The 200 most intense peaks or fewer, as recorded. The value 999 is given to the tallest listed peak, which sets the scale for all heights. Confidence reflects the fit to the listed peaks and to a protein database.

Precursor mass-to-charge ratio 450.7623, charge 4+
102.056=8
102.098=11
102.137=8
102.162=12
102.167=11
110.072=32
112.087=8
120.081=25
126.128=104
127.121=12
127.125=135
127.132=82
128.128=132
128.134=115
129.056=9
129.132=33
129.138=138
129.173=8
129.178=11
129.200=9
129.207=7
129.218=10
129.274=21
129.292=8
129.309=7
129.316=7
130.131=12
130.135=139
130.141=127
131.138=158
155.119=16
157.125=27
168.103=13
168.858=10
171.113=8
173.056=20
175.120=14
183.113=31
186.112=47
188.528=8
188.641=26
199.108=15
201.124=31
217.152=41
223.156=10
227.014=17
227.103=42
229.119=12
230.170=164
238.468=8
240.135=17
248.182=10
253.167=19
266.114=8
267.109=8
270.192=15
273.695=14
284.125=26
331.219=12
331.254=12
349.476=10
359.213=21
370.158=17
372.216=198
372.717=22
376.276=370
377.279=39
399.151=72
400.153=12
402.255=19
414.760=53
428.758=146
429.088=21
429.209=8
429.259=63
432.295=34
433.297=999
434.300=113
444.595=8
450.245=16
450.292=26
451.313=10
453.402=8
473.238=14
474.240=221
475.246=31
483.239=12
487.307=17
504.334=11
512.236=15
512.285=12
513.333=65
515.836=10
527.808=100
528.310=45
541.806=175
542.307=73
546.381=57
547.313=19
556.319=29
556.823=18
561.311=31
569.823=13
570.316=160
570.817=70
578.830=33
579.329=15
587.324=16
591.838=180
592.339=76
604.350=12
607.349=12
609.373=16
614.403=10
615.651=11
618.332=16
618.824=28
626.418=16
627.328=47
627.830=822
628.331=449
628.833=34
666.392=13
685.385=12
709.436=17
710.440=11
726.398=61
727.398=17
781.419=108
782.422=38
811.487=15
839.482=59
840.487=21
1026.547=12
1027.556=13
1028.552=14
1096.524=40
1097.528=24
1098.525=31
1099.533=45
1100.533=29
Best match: (tmt)-EDLRLPEGDLGK(tmt)
Conf.: 0.99
Chemical formula: C73[13C]8H136N18[15N]2O25; Calculated monoisotopic mass: 1799.0195 Da; Mass error: +0.4 ppm; Backbone bonds with an ion: 10 of 11; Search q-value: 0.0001
Ions assigned:
* 102.056 = E immonium
* 112.087 = R-NH3 immonium
* 126.128 = reporter ion
* 127.121 = reporter ion
* 127.125 = reporter ion
* 127.132 = reporter ion
* 128.128 = reporter ion
* 128.134 = reporter ion
* 129.132 = reporter ion
* 129.138 = reporter ion
* 130.131 = reporter ion
* 130.135 = reporter ion
* 130.141 = reporter ion
* 131.138 = reporter ion
* 171.113 = int LG
* 173.056 = int GD
* 188.641 = y1(2+)
* 199.108 = int PE-CO
* 201.124 = int DL-CO
* 217.152 = y2(2+)
* 227.103 = int PE
* 229.119 = int DL
* 230.170 = tag ion
* 266.114 = int PEG-H2O
* 270.192 = int LR
* 273.695 = y3(2+)
* 284.125 = int PEG
* 331.219 = a1
* 359.213 = b1
* 372.216 = b4(2+)
* 372.717 = b4(2+) isotope
* 376.276 = y1
* 377.279 = y1 isotope
* 399.151 = int PEGD
* 400.153 = int PEGD isotope
* 428.758 = b5(2+)
* 429.259 = b5(2+) isotope
* 433.297 = y2
* 434.300 = y2 isotope
* 474.240 = b2
* 475.246 = b2 isotope
* 512.236 = int PEGDL
* 541.806 = b7(2+)
* 542.307 = b7(2+) isotope
* 546.381 = y3
* 561.311 = b8-H2O(2+)
* 570.316 = b8(2+)
* 570.817 = b8(2+) isotope
* 587.324 = b3
* 618.824 = b9-H2O(2+)
* 627.830 = b9(2+)
* 628.331 = b9(2+) isotope
* 628.833 = b9(2+) 2nd isotope
* 726.398 = b4-NH3
* 727.398 = b4-NH3 isotope
* 839.482 = b5-NH3
* 840.487 = b5-NH3 isotope

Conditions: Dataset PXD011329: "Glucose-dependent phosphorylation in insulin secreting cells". Taxonomy: Rattus norvegicus. Conditions of this sample: strain: INS-1E; material: cell lysate; medium: Krebs-Ringer bicarbonate HEPES buffer; multiplexed conditions: high glucose 16.7 mM and low glucose 2.5 mM at 5, 30 and 60 min. Protein cleavage by trypsin. Mass spectrometer used: LTQ Orbitrap Elite.